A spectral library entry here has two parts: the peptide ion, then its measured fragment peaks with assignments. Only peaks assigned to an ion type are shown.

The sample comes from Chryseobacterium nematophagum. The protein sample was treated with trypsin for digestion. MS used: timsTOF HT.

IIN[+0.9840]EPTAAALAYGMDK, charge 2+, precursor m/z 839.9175
(342.203) 16 <b3>
(358.160) 11 <internal-IN[+0.9840]E>
(443.250) 15 <a4>
(450.206) 8 <y4>
(471.245) 18 <b4>
(613.267) 18 <y5>
(684.301) 12 <y6>
(717.841) 7 <y14-H2O²⁺>
(722.368) 9 <b7-H2O>
(740.383) 5 <b7>
(797.379) 9 <y7>
(868.423) 18 <y8>
(939.466) 14 <y9>
(1010.496) 7 <y10>
(1208.596) 100 <y12>
(1337.637) 13 <y13>
(1400.673) 11 <b14-NH3>
(1452.682) 9 <y14>
Estimated probability: 0.98

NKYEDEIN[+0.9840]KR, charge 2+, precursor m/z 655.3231
(303.214) 10 <y2>
(378.214) 1 <a3>
(389.184) 2 <b3-NH3>
(406.210) 1 <b3>
(418.241) 3 <y3>
(514.292) 1 <y4-NH3>
(531.333) 2 <y4>
(534.255) 4 <y8²⁺>
(598.301) 3 <y9²⁺>
(646.814) 9 <precursor-NH3²⁺>
(650.279) 4 <b5>
(660.371) 2 <y5>
(775.401) 3 <y6>
(779.316) 2 <b6>
(886.418) 2 <y7-H2O>
(892.413) 1 <b7>
(904.440) 6 <y7>
(990.416) 2 <b8-NH3>
(1007.429) 5 <b8>
(1049.497) 3 <y8-H2O>
(1067.500) 16 <y8>
(1309.639) 100 <precursor>
Estimated probability: 0.99